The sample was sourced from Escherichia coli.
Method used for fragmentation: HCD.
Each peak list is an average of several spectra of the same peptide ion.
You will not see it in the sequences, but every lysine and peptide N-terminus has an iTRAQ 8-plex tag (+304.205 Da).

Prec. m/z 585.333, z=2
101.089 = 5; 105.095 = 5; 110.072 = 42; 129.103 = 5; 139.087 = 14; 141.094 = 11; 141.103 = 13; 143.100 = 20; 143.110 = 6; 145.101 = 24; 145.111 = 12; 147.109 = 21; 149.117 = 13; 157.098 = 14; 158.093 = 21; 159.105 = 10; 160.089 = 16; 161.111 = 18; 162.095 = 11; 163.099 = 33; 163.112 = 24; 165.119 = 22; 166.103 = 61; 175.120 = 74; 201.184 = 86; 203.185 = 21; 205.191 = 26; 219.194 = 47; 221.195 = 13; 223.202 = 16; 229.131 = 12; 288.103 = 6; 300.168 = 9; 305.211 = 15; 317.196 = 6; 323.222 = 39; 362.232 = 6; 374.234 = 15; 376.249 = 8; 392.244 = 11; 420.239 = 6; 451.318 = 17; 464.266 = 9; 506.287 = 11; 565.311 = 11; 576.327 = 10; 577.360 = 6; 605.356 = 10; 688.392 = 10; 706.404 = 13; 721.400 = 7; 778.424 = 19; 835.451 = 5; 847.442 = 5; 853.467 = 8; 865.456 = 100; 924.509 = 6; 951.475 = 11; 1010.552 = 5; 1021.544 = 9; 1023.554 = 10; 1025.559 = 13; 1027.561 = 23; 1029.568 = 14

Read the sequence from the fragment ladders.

Neutral precursor mass: 1168.651 Da, from m/z 585.333 at charge 2+.

y series, read from the C-terminus, beginning at water plus a proton (19.018):
y1 175.120: +156.102 = R
y3 317.196: +142.076 = a gap consistent with A + A
y4 464.266: +147.070 = F
y5 565.311: +101.045 = T
y? 721.400: +156.089 = perhaps R, or G + V (order unknown)
y? 778.424: +57.024 = G
Step from the final y ion to the whole peptide (MH+): 391.23 = S with the terminal +304.21

b series, read from the N-terminus, starting from a proton (1.007):
b1 392.244: +391.237 = S with the terminal +304.21
b? 506.287: +114.043 = a gap consistent with N, or G + G
b? 605.356: +99.069 = V
b? 706.404: +101.048 = T
b? 853.467: +147.063 = F
b? 924.509: +71.042 = A
How far from the last b ion to MH+ minus water? 227.14 = perhaps A + R, or L/I + N, or Q + V (order unknown)

Between the cleavages of b 506.287 and y 721.400, by the precursor mass: 57.02 = G
Between the cleavages of b 924.509 and y 175.120, by the precursor mass: 71.04 = A

The match is the peptide SGGVTFAAR. Its calculated mass is 1168.651 Da.

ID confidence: 99%
Ions assigned: 158.09: y1-NH3; 175.12: y1; 229.13: y2-NH3; 300.17: y3-NH3; 305.21: intact tag; 317.20: y3; 392.24: b1; 464.27: y4; 506.29: b3; 565.31: y5; 576.33: p-H2O 2+; 577.36: a4; 605.36: b4; 688.39: b5-H2O; 706.40: b5; 721.40: y7; 778.42: y8; 835.45: b6-H2O; 853.47: b6; 924.51: b7